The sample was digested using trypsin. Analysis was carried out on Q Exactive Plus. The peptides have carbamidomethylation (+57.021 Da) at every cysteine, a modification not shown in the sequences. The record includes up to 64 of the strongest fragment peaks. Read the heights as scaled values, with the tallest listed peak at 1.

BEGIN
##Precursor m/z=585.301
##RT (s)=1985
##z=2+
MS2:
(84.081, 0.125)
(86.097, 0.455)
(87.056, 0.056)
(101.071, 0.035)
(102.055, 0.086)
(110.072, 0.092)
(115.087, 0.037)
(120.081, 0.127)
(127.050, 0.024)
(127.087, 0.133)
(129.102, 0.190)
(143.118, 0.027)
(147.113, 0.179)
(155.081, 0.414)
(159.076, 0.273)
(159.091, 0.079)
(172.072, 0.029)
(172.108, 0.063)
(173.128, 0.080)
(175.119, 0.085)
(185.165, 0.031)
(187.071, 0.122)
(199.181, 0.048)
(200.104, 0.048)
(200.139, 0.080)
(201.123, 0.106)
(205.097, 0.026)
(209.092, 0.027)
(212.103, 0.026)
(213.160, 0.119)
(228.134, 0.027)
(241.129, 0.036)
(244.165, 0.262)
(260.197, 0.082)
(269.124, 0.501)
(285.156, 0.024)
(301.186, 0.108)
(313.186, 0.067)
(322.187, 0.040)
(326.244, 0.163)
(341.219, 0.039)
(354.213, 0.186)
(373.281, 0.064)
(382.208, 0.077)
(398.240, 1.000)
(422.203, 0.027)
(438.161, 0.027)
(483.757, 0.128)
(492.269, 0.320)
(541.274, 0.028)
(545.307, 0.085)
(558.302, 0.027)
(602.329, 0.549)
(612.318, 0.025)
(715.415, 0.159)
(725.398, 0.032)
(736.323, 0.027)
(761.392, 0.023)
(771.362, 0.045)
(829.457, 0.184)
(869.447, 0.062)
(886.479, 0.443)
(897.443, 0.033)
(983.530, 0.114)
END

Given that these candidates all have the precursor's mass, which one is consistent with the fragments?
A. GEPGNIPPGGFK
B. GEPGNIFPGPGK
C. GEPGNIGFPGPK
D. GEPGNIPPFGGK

C
Matched b and y ions by option: 8 for A, 9 for B, 12 for C and 8 for D.

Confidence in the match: 99%
Peaks accounted for:
imm. K-17: 84.081
imm. L/I: 86.097
imm. N: 87.056
imm. E: 102.055
imm. F: 120.081
PG-28 internal: 127.087
y1-18: 129.102
y1: 147.113
PG internal: 155.081
a2: 159.076
GN internal: 172.072
b2: 187.071
NI-28 internal: 200.139
GF internal: 205.097
NI internal: 228.134
y2: 244.165
PGN internal: 269.124
GNI internal: 285.156
y3: 301.186
PGNI internal: 382.208
y4: 398.240
b5-17: 438.161
y10-17^2+: 483.757
y10^2+: 492.269
y5: 545.307
y6: 602.329
y7: 715.415
y8: 829.457
y9-17: 869.447
y9: 886.479
y10: 983.530